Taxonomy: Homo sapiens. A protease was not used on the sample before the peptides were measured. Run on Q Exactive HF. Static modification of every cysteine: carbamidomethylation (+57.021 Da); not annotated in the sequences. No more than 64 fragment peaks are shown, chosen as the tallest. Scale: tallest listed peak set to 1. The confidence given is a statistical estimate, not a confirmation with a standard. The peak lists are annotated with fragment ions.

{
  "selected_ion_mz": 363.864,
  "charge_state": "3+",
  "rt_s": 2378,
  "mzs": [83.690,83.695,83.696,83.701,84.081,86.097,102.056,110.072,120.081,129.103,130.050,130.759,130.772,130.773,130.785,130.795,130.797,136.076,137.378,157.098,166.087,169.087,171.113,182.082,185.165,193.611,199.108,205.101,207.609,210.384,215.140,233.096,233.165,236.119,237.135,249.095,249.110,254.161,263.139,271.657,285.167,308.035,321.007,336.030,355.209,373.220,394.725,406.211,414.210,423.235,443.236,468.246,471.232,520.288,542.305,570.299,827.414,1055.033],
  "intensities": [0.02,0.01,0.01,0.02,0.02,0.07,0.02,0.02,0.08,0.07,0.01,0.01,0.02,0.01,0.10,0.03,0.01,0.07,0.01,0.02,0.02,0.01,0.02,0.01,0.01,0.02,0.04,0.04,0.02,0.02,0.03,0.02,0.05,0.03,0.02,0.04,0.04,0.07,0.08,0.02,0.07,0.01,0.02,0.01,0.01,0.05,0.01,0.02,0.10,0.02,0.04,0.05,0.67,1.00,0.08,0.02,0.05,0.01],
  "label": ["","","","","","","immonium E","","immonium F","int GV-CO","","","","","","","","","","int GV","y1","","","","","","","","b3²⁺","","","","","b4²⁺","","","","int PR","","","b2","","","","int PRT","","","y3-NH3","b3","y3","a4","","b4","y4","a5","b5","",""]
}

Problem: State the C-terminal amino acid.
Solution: It is phenylalanine (F).

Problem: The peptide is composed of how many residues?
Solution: Residue count: 9.

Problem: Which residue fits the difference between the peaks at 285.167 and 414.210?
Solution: Taking the difference yields 129.043, in agreement with glutamate (E), residue mass 129.043.

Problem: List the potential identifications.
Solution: RQEGVPRTF
How sure: 99%

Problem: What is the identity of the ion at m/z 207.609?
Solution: At m/z 207.609 the ion is b3²⁺, which denotes the first 3 residues (RQE), charge 2+.

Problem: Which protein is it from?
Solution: Transcription initiation factor IIB (GTF2B, Q00403), residues 169 to 177.